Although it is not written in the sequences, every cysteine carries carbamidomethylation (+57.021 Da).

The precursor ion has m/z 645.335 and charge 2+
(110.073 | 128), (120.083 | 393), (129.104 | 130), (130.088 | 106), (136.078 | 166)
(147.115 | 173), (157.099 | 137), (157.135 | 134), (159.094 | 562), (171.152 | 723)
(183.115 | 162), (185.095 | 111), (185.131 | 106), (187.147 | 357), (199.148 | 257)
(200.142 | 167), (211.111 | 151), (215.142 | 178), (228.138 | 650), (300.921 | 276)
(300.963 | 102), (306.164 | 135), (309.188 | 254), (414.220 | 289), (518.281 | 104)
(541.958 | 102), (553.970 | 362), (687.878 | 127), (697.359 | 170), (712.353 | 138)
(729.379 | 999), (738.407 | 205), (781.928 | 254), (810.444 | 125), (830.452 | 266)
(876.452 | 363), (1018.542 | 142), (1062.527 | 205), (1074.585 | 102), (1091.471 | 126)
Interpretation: LNWFPNHFSK [high, 99%]
Modified residues: none
Elemental formula: C63H84N16O14
Backbone bonds with an ion: 5 of 9
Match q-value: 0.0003
Residues the ladder does not order: L1-N2, P5-N6, H7-S9
Fragment matches:
110.073: imm(H)
120.083: imm(F)
129.104: y1-H2O
130.088: y1-NH3
147.115: y1
159.094: imm(W)
200.142: a2
211.111: b2-NH3
228.138: b2
414.220: b3
518.281: y4
712.353: y6-NH3
729.379: y6
876.452: y7
1062.527: y8

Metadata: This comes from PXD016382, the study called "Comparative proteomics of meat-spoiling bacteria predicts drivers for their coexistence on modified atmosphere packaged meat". The sample: material: bacterial cells; medium: meat simulation medium; time: exponential growth phase. The enzyme used for digestion was trypsin. Mass spectrometer: Q Exactive HF-X. Fragmentation method: HCD.